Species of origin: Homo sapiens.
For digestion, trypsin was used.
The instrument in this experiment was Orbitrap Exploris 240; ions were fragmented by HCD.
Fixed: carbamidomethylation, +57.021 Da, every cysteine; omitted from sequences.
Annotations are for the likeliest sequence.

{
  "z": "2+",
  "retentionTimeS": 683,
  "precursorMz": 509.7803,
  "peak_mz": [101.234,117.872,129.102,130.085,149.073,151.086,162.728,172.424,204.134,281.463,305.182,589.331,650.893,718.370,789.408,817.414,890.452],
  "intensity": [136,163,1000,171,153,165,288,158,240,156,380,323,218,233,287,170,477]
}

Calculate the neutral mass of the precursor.
The m/z less the proton mass (1.00728), all multiplied by 2, is 1017.546 Da.

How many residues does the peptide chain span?
Residue count: 11.

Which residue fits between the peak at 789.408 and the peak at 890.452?
The gap is 101.044, which matches threonine (T), residue mass 101.048.

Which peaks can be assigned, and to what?
y1-H2O 129.102; y10 890.452; y3 305.182; y7 589.331; y9 789.408; y2 204.134; y8 718.370; y1-NH3 130.085

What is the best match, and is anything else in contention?
KTAEAGGVTGK
Match confidence: 99%